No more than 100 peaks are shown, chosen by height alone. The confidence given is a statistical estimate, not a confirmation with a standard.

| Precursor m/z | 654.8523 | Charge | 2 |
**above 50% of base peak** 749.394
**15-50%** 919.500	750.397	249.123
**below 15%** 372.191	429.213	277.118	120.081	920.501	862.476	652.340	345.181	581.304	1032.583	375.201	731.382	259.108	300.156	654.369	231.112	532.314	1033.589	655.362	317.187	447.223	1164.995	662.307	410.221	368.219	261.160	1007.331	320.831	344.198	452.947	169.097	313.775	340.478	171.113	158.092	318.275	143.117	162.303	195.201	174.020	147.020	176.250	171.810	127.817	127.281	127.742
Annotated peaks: y5 = 581.304, y6 +A = 652.340, y7 +P = 749.394, y7 2+ = 375.201, y8 +L = 862.476, y9 +G = 919.500, y10 +L = 1032.583, b2 +EF = 277.118, b4 +LG = 447.223, y1-NH3 = 158.092, y7-H2O = 731.382, b2-H2O = 259.108, b3-H2O = 372.191, b4-H2O = 429.213, a2 = 249.123, internal LG-CO = 143.117, internal PA = 169.097, internal LG = 171.113, internal FL = 261.160, immonium F = 120.081, y7 isotope = 750.397, y9 isotope = 920.501, y10 isotope = 1033.589
Ranking: {"EFLGLPAATSFR": 0.99}
Modifications: none
Calculated mass: 1307.6874 Da
Mass error: +2.0 ppm
Bond coverage: 6 of 11
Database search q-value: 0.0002
Neutral mass: 1307.690 Da

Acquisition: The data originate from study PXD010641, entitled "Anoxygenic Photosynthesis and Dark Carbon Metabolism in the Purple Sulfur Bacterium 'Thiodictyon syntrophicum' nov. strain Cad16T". The sample was taken from Candidatus Thiodictyon syntrophicum str. Cad16. The sample: strain: Cad16T; genome: GCA_002813775.1; material: cells from in situ dialysis bag culture; medium: autotrophic Pfennig's medium II; setting: Lake Cadagno chemocline, in situ. Enzyme: trypsin. Precursors were fragmented using HCD; instrument: Q Exactive.